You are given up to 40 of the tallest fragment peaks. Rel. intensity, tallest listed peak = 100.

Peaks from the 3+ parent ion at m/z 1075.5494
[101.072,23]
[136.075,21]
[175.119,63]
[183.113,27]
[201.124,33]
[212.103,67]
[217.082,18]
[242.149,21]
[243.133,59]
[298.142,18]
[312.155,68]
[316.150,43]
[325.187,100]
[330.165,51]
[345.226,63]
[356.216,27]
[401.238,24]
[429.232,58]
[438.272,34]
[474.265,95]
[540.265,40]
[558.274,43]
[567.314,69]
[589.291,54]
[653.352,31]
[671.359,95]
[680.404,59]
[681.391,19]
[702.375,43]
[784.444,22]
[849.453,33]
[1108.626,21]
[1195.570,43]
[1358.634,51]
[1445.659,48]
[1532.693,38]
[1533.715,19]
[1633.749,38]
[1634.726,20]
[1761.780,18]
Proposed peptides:
* ISEVLELPNLIEIQTSSYQW[Dioxidation]FLDEGLR (85%)
Theoretical neutral mass: 3223.6289 Da
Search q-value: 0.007
Source protein: DNA-directed RNA polymerase subunit beta (rpoB, P37870)
Measured neutral mass: 3223.626 Da
Order taken from the database: I1-S2, L5-E6, P8-L10, I11-I13, Q19-W20, G25-L26
Fragment assignments: 175.119 -> y1, 345.226 -> y3, 474.265 -> y4, 589.291 -> y5, 702.375 -> y6, 849.453 -> y7, 1195.570 -> y9, 1358.634 -> y10, 1445.659 -> y11, 1532.693 -> y12, 1633.749 -> y13, 1761.780 -> y14, 201.124 -> b2, 330.165 -> b3, 429.232 -> b4, 671.359 -> b6, 784.444 -> b7, 1108.626 -> b10, 183.113 -> b2-H2O, 312.155 -> b3-H2O, 653.352 -> b6-H2O, 401.238 -> a4, 212.103 -> internal PN, 217.082 -> internal SE, 242.149 -> internal IQ, 243.133 -> internal LE, 316.150 -> internal SEV, 325.187 -> internal LPN, 356.216 -> internal LEL, 438.272 -> internal LPNL, 567.314 -> internal PNLIE, 101.072 -> immonium Q, 136.075 -> immonium Y

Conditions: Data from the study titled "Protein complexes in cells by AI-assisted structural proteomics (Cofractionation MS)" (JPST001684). Material from Bacillus subtilis subsp. subtilis str. 168 was analysed. The protein sample was treated with trypsin for digestion. Acquisition was done on Q Exactive.